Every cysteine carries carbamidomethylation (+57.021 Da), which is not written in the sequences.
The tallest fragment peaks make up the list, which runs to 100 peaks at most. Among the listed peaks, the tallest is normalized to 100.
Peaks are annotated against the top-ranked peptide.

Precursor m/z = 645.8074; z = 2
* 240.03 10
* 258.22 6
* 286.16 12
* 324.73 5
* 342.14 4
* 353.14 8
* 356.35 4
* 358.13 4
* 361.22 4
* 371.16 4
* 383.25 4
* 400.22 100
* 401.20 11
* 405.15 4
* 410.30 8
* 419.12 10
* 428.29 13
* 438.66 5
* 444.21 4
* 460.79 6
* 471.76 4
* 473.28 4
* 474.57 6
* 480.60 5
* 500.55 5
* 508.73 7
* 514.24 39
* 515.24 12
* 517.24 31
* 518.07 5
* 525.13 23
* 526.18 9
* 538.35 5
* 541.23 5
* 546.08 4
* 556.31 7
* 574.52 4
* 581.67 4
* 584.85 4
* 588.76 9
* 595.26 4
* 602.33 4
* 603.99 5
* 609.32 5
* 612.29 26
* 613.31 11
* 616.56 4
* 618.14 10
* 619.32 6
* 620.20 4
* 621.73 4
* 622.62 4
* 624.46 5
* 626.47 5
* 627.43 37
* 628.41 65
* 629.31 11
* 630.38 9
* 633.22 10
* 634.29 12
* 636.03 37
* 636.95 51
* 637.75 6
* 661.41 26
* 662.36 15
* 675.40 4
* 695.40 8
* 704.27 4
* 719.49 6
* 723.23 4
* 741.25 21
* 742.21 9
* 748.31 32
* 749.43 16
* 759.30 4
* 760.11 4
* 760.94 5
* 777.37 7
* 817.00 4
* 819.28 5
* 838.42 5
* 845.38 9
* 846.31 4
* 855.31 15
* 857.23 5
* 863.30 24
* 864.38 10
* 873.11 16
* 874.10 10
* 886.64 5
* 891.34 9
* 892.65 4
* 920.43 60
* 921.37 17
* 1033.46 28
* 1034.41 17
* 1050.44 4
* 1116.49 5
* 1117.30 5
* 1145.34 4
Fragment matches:
| m/z | ion |
|---|---|
| 400.22 | y(3)+ +PQR |
| 514.24 | y(4)+ +N |
| 661.41 | y(5)+ +F |
| 748.31 | y(6)+ +S |
| 863.30 | y(7)+ +D |
| 920.43 | y(8)+ +G |
| 1033.46 | y(9)+ +I |
| 517.24 | y(9)++ |
| 258.22 | b(2)+ +EQ |
| 371.16 | b(3)+ +I |
| 428.29 | b(4)+ +G |
| 777.37 | b(7)+ +DSF |
| 891.34 | b(8)+ +N |
| 1116.49 | b(10)+ +PQ |
| 286.16 | y(2)-NH3+ |
| 383.25 | y(3)-NH3+ |
| 845.38 | y(7)-H2O+ |
| 240.03 | b(2)-H2O+ |
| 353.14 | b(3)-H2O+ |
| 525.13 | b(5)-H2O+ |
| 612.29 | b(6)-H2O+ |
| 759.30 | b(7)-H2O+ |
| 636.95 | parent-H2O++ |
| 401.20 | y(3)+ iso1 |
| 515.24 | y(4)+ iso1 |
| 613.31 | b(6)-H2O+ iso1 |
| 662.36 | y(5)+ iso1 |
| 749.43 | y(6)+ iso1 |
| 864.38 | y(7)+ iso1 |
| 921.37 | y(8)+ iso1 |
| 1034.41 | y(9)+ iso1 |
Suggested sequence: EQIGDSFNPQR (confidence 0.99)
Modifications: none
Precursor error: +0.2 ppm
Bond coverage: 8 of 10
Protein match: Peptidase C14 caspase domain-containing protein (KP509_03G018900, A0A8T2V567)
Position in protein: 150-160
Organism: Ceratopteris richardii
Precursor neutral mass: 1289.600 Da
Order not fixed by the main ion series: E1-Q2, P9-Q10

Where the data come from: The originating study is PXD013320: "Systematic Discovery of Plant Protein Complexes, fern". Sample source (organism): Ceratopteris richardii. Conditions of this sample: run type: fraction series; material: frond extract; extract: native extract, size exclusion chromatography. The proteins underwent trypsin digestion. What were the spectra measured on? Orbitrap Fusion. MS2 resolution: low (0.5 m/z tolerance).